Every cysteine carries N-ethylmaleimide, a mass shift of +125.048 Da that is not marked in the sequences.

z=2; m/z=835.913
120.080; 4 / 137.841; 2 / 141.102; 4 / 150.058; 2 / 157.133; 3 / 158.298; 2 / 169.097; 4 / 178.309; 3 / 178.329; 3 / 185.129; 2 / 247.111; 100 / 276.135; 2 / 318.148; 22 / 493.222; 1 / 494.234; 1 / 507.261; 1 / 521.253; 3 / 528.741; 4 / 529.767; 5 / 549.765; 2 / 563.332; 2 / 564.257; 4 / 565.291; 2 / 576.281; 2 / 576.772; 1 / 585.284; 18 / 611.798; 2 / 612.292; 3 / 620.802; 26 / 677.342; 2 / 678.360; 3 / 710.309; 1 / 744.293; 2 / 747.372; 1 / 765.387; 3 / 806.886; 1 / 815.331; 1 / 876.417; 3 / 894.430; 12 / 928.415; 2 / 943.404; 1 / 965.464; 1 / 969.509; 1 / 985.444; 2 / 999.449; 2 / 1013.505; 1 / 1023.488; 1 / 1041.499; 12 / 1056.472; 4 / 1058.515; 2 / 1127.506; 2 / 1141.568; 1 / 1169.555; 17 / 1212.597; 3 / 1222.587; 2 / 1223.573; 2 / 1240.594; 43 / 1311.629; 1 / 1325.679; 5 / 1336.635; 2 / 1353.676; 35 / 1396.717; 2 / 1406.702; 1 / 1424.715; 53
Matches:
* AILQHDSEFQAIAPM - 99%
Modifications: none
Chemical formula: C74H115N19O23S
Theoretical neutral mass: 1669.8134 Da
Explained intensity: 88%
Backbone bonds with an ion: 11 of 14
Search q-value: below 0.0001
Order not fixed by the main ion series: A1-I2, L3-H5
Labelled peaks:
247.111	y2
1424.715	b13
1240.594	b11
1353.676	b12
620.802	b11²⁺
318.148	y3
585.284	b10²⁺
1169.555	b10
1041.499	b9
894.430	b8
1325.679	a12
169.097	int. AP
141.102	int. AP-CO
120.080	Imm-F
678.360	b6
157.133	a2
1212.597	a11
521.253	b9²⁺
612.292	b11-NH3²⁺
765.387	b7
876.417	b8-H2O
185.129	b2
150.058	y1
611.798	b11-H2O²⁺
276.135	int. FQ
576.281	b10-H2O²⁺
563.332	b5
1396.717	a13
677.342	b12²⁺
1222.587	b11-H2O
1223.573	b11-NH3
1013.505	a9
1023.488	b9-H2O
576.772	b10-NH3²⁺
1141.568	a10
1406.702	b13-H2O
494.234	int. LQHD
747.372	b7-H2O

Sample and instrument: Organisms in this study: Yarrowia lipolytica and Rhodotorula toruloides. Experimental condition: strain: IFO0880; material: cells; method: label-free data-dependent acquisition, Orbitrap Fusion Lumos. The proteins were cleaved with trypsin. Fragmentation method: HCD.